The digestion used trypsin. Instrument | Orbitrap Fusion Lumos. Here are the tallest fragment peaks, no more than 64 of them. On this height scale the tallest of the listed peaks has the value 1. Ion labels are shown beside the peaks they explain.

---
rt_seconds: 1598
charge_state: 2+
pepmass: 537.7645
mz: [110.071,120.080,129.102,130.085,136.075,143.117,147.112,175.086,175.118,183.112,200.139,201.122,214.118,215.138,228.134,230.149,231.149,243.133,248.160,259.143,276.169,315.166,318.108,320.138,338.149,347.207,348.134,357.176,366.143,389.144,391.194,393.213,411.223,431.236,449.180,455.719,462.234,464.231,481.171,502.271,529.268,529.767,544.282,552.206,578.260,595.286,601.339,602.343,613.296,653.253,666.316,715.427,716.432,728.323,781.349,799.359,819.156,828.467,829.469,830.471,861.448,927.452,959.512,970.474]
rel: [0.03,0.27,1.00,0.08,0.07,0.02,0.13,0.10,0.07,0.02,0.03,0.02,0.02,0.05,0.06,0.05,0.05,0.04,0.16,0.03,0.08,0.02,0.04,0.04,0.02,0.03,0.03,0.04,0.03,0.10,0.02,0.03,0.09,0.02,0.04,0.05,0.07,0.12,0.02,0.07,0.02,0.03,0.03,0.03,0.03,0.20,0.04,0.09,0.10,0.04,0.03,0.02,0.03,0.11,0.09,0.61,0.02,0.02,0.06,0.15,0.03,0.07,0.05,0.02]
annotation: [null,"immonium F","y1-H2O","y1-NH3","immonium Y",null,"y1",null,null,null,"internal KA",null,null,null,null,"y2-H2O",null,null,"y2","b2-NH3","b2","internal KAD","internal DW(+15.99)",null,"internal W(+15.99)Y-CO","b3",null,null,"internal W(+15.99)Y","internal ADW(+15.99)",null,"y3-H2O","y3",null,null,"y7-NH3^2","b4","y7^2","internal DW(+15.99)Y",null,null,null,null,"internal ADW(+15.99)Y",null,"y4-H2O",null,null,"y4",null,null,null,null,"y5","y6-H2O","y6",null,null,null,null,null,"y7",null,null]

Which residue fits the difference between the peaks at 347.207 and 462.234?
The difference is 115.027, which corresponds to aspartate (D), residue mass 115.027.

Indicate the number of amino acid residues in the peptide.
8 residues in total.

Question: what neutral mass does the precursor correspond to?
1073.514 Da [(m/z − 1.00728) × 2].

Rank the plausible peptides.
FKADW(+15.99)YTK, probability 90%

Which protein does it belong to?
Surface antigen (D15) (Fjoh_1690, A5FJ90), residues 721 to 728.

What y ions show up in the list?
y1, y2, y3, y4, y5, y6 and y7.

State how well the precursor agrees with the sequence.
By calculation the m/z is 537.7664, which means an error of -3.5 ppm.

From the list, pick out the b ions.
b2, b3 and b4.